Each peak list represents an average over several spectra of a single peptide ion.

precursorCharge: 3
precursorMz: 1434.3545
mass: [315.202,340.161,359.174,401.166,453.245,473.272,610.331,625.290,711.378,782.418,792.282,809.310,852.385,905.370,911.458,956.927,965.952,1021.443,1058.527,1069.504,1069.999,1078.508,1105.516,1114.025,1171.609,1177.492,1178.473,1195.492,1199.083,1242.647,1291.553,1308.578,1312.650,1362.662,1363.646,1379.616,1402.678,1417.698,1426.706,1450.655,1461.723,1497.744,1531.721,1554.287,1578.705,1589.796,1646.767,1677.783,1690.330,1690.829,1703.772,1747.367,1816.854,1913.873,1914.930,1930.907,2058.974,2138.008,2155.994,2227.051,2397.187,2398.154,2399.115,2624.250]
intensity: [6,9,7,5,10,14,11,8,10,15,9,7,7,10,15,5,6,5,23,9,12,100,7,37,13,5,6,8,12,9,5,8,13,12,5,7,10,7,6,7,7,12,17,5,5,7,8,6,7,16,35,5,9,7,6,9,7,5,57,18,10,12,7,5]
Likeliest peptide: MNLN(+0.98)GDYISDALAAQVGGIGIAPGANIGDEC(+57.02)ALFEATHGTAPK (95%)
Elemental formula: C185H290N50O64S2 | Calculated monoisotopic mass: 4300.0416 Da | Share of listed intensity explained: 85% | Protein match: Isocitrate dehydrogenase [NADP] (icd, P08200) | Location: 302-344 | Organism: Escherichia coli | Order not fixed by the main ion series: M1-L3, N4-Y7, S9-A11, G17-I19, G20-I21, G24-A25, G28-D29, G39-T40, A41-K43
Fragment matches:
- y3, 315.20
- y5, 473.27
- y6, 610.33
- y7, 711.38
- y8, 782.42
- y9, 911.46
- y10, 1058.53
- y11, 1171.61
- y12, 1242.65
- y13, 1402.68
- y14, 1531.72
- y16, 1703.77
- y16 2+, 852.39
- y17, 1816.85
- y18, 1930.91
- y18 2+, 965.95
- y20, 2058.97
- y21, 2155.99
- y21 2+, 1078.51
- y22, 2227.05
- y22 2+, 1114.03
- y24 2+, 1199.08
- y27 2+, 1312.65
- y30 2+, 1461.72
- y35 2+, 1690.33
- b3, 359.17
- b7, 809.31
- b11, 1195.49
- b12, 1308.58
- b13, 1379.62
- b14, 1450.66
- b15, 1578.71
- b16, 1677.78
- y18-NH3, 1913.87
- y21-H2O, 2138.01
- y21-H2O 2+, 1069.50
- y21-NH3 2+, 1070.00
- y22-NH3 2+, 1105.52
- y29-NH3 2+, 1417.70
- b7-NH3, 792.28
- b8-NH3, 905.37
- b11-H2O, 1177.49
- b11-NH3, 1178.47
- b12-NH3, 1291.55
- internal PGAN, 340.16
- internal LN(+0.98)GD, 401.17
- internal PGANI, 453.25
- y35 2+ 13C, 1690.83

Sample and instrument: The sample originates from Escherichia coli. MS/MS fragmentation: HCD.